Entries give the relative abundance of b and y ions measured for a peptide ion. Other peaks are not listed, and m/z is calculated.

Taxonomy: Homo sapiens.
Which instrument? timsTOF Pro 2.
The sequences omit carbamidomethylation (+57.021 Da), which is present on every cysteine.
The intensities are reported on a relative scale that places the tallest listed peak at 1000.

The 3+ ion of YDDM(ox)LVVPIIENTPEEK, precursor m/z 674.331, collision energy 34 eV
394.1245|793 b(3)+
502.2508|601 y(4)+
541.1599|739 b(4)+
585.3061|546 y(10)++
603.2985|587 y(5)+
634.8403|835 y(11)++
654.2440|509 b(5)+
717.3414|1000 y(6)+
753.3124|142 b(6)+
846.3840|330 y(7)+
852.3808|959 b(7)+
871.9477|50 y(15)++
959.4680|312 y(8)+
1169.6049|298 y(10)+

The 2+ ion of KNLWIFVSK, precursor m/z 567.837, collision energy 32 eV
234.1448|328 y(2)+
243.1452|317 b(2)+
333.2133|562 y(3)+
356.2292|542 b(3)+
480.2816|503 y(4)+
542.3085|299 b(4)+
593.3657|284 y(5)+
655.3926|240 b(5)+
779.4450|172 y(6)+
802.4610|33 b(6)+
892.5291|1000 y(7)+
901.5294|376 b(7)+
988.5615|231 b(8)+
1006.5720|367 y(8)+

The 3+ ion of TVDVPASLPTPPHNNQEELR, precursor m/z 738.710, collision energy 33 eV
201.1234|1000 b(2)+
316.1503|597 b(3)+
415.2187|818 b(4)+
617.3022|601 y(10)++
674.3468|355 y(5)+
716.3524|577 y(12)++
772.8944|706 y(13)++
783.4247|343 b(8)+
788.3897|395 y(6)+
816.4105|532 y(14)++
851.9290|504 y(15)++
900.4554|734 y(16)++
902.4326|347 y(7)+
963.9633|597 b(18)++
1007.5031|778 y(18)++
1233.5970|335 y(10)+
1431.6975|173 y(12)+

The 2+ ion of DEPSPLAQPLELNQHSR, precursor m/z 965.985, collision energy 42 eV
262.1510|869 y(2)+
399.2099|601 y(3)+
526.2144|661 b(5)+
639.2985|167 b(6)+
641.3114|548 y(5)+
710.3356|1000 b(7)+
838.3941|815 b(8)+
935.4469|518 b(9)+
1093.5748|821 y(9)+
1221.6334|286 y(10)+
1292.6705|256 y(11)+

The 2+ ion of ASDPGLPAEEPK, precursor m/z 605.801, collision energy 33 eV
244.1656|292 y(2)+
373.2082|407 y(3)+
428.1776|348 b(5)+
502.2508|359 y(4)+
541.2617|933 b(6)+
573.2878|560 y(5)+
670.3406|1000 y(6)+
783.4247|546 y(7)+
840.4462|418 y(8)+
937.4989|362 y(9)+
967.4367|270 b(10)+
1052.5259|292 y(10)+
1064.4895|306 b(11)+
1139.5579|376 y(11)+

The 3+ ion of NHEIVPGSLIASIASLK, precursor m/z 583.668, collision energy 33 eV
381.1517|825 b(3)+
494.2358|737 b(4)+
531.3501|715 y(5)+
593.3042|949 b(5)+
618.3821|708 y(6)+
689.4192|978 y(7)+
690.3569|847 b(6)+
747.3784|810 b(7)+
802.5033|891 y(8)+
834.4105|1000 b(8)+
947.4945|701 b(9)+
1156.6936|496 y(12)+